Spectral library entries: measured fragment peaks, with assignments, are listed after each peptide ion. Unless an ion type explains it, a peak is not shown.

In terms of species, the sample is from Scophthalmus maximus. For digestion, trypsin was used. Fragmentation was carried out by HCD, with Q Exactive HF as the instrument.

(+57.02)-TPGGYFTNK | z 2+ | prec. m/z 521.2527
120.081 , 10 Imm-F
127.087 , 6 int. PG-CO
129.102 , 44 y1-H2O
130.086 , 9 y1-NH3
131.081 , 69 a1
136.076 , 22 Imm-Y
147.113 , 23 y1
155.082 , 8 int. PG
212.103 , 10 int. PGG
228.134 , 7 a2
261.155 , 14 y2
362.204 , 16 y3
375.169 , 6 int. PGGY
442.219 , 100 y8++
509.275 , 15 y4
533.241 , 5 b5
672.336 , 7 y5
729.355 , 17 y6
786.379 , 80 y7
865.426 , 7 y8-H2O
866.413 , 8 y8-NH3
883.431 , 94 y8
Conf.: 90%

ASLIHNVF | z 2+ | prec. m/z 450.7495
110.071 , 28 Imm-H
120.081 , 100 Imm-F
131.081 , 45 a2
159.077 , 42 b2
166.086 , 84 y1
254.150 , 19 b3-H2O
272.162 , 8 b3
351.177 , 14 int. HNV
364.234 , 12 int. LIH
365.192 , 14 int. IHN
478.277 , 19 int. LIHN
516.255 , 27 y4
522.306 , 9 b5
629.342 , 22 y5
636.347 , 37 b6
707.416 , 7 a7
718.398 , 5 b7-NH3
735.419 , 21 b7
742.424 , 12 y6
829.456 , 14 y7
Conf.: 99%

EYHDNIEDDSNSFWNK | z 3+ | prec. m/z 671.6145
110.071 , 60 Imm-H
120.080 , 57 Imm-F
129.102 , 100 y1-H2O
130.086 , 21 y1-NH3
136.076 , 30 Imm-Y
147.112 , 60 y1
159.091 , 58 Imm-W
261.154 , 47 y2
447.233 , 39 y3
594.305 , 26 y4
641.229 , 31 b5-H2O
659.240 , 74 b5
681.334 , 30 y5
754.315 , 32 b6-H2O
772.329 , 81 b6
795.368 , 27 y6
882.419 , 32 y7
901.378 , 29 b7
997.431 , 25 y8
1112.461 , 35 y9
Conf.: 99%

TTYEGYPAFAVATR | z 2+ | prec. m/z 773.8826
136.076 , 28 Imm-Y
175.107 , 5 a2
185.092 , 4 b2-H2O
203.103 , 9 b2
237.124 , 3 int. TY-CO
265.118 , 6 int. TY
293.113 , 12 int. YE
347.205 , 4 y3
348.155 , 9 b3-H2O
350.134 , 10 int. YEG
416.741 , 4 y8++
513.198 , 2 int. YEGY
517.308 , 4 y5
534.215 , 4 b5-H2O
552.233 , 3 b5
664.383 , 4 y6
697.282 , 3 b6-H2O
717.396 , 3 y7-H2O
735.417 , 4 y7
765.379 , 3 parent-NH3++
832.468 , 100 y8
995.531 , 9 y9
1052.553 , 34 y10
1181.592 , 19 y11
1344.655 , 10 y12
Conf.: 99%